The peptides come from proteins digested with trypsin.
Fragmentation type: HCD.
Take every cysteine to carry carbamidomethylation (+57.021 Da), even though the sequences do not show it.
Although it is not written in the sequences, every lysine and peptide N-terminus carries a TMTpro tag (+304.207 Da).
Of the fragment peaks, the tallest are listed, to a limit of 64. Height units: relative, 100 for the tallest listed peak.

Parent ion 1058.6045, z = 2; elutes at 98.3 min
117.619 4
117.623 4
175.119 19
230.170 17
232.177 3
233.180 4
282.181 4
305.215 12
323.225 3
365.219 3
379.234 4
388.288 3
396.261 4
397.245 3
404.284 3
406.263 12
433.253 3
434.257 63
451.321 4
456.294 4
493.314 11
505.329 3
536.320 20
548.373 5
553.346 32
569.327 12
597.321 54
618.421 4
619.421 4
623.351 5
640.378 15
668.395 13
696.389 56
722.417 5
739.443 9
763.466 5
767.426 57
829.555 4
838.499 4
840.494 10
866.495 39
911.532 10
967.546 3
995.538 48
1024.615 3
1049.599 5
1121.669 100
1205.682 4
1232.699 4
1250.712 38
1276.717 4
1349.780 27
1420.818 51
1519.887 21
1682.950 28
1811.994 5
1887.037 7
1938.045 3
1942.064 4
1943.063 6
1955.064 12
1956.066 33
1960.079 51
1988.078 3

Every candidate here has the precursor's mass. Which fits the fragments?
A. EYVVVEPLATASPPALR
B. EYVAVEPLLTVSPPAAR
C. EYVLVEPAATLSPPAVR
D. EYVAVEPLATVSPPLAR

Best fit: D
For the b and y ions, the match counts are 11 for A, 17 for B, 13 for C and 22 for D.

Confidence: confident, 99%
Fragment matches:
y1	175.12
int(PLA)	282.18
whole tag	305.22
int(PPLA)	379.23
a1	406.26
b1	434.26
y4	456.29
y5-NH3	536.32
y5	553.35
a2	569.33
b2	597.32
y6-NH3	623.35
y6	640.38
a3	668.40
b3	696.39
y7-NH3	722.42
y7	739.44
b4	767.43
a5	838.50
y8	840.49
b5	866.50
y9	911.53
a6	967.55
b6	995.54
y10	1024.62
p-H2O 2+	1049.60
y11	1121.67
b8	1205.68
y12-H2O	1232.70
y12	1250.71
b9	1276.72
y13	1349.78
y14	1420.82
y15	1519.89
y16	1682.95